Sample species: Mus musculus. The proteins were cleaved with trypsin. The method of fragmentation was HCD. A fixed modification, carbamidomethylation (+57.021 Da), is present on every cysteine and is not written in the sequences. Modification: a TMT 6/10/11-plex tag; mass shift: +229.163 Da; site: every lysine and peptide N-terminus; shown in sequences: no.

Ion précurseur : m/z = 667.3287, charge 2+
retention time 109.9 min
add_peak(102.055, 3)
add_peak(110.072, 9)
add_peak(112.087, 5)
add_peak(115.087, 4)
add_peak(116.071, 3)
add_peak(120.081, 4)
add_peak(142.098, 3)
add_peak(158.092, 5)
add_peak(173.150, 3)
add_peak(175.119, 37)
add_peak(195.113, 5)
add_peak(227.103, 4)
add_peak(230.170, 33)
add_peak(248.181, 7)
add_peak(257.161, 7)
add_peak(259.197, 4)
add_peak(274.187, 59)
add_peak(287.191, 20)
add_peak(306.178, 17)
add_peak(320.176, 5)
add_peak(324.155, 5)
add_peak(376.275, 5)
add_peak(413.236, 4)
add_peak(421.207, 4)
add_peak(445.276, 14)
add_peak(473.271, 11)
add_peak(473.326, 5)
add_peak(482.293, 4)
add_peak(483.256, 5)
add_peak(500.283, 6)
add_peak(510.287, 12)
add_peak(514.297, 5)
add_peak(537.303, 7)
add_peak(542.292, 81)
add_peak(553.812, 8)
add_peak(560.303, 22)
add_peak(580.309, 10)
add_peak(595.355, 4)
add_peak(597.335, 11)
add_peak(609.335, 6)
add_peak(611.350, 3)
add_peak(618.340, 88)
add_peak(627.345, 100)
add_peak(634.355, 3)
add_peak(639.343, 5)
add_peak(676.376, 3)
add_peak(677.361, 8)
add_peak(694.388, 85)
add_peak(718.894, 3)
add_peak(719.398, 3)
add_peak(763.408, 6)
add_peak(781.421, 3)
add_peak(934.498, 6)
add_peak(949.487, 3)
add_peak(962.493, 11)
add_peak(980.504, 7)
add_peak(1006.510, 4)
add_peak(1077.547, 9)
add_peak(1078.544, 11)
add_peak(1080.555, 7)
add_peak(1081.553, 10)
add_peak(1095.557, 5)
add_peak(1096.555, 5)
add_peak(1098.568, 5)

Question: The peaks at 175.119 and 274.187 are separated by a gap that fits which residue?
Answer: The distance between the peaks is 99.068, which fits the residue mass of valine (V), 99.068.

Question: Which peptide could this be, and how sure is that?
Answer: GWS[+79.9663]PPPEVR
Assignment confidence: 0.99

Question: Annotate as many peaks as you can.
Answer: 175.119: y1 | 274.187: y2 | 500.283: y4 | 597.335: y5 | 694.388: y6 | 287.191: b1 | 473.271: b2 | 158.092: y1-NH3 | 257.161: y2-NH3 | 483.256: y4-NH3 | 580.309: y5-NH3 | 676.376: y6-H2O | 677.361: y6-NH3 | 763.408: y7-H3PO4 | 949.487: y8-H3PO4 | 542.292: b3-H3PO4 | 639.343: b4-H3PO4 | 962.493: b7-H3PO4 | 259.197: a1 | 445.276: a2 | 618.340: precursor-H3PO4^2+ | 195.113: PP internal | 227.103: PE internal | 324.155: PPE internal | 421.207: PPPE internal | 102.055: immonium E | 112.087: immonium R-NH3 | 230.170: cleaved tag

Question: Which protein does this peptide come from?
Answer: Acetyl-coenzyme A synthetase, cytoplasmic (Acss2, Q9QXG4), residues 28 to 36 (shared; other genes: 2).

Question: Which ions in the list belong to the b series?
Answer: b1 and b2.

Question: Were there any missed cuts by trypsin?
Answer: Zero missed sites.